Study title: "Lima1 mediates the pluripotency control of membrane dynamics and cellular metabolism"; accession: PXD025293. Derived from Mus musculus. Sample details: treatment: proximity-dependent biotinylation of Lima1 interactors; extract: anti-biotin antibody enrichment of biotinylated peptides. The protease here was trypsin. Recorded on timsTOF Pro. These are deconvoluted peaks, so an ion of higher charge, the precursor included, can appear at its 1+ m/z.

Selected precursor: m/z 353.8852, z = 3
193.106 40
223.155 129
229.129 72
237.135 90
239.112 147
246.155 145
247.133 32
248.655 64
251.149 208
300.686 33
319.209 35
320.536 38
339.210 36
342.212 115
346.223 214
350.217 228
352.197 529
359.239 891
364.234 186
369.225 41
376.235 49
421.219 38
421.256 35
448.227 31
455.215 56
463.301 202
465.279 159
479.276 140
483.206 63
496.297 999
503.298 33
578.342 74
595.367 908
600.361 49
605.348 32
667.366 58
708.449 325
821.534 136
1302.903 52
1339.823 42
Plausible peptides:
* THLIVHIAR: almost certain, 99%
Modified residues: none
Chemical formula: C48H82N16O11
Monoisotopic mass: 1058.6349 Da
Error: -1.1 ppm
From protein: Cytoplasmic tRNA 2-thiolation protein 2 (Ctu2, Q3U308)
Location: 253-261
Protein's organism: Mus musculus
Measured neutral mass: 1058.634 Da
Order not shown by the fragments: T1-H2, A8-R9
Fragment ions:
y2: 246.155
y3: 359.239
y4: 496.297
y4^2: 248.655
y5: 595.367
y6: 708.449
y7: 821.534
b2: 239.112
b3: 352.197
b4: 465.279
y2-NH3: 229.129
y3-NH3: 342.212
y4-NH3: 479.276
y5-NH3: 578.342
internal HL-CO: 223.155
internal VH: 237.135
internal HL: 251.149
internal IVH: 350.217
internal HLI: 364.234
internal VHIA: 421.256
internal HLIV: 463.301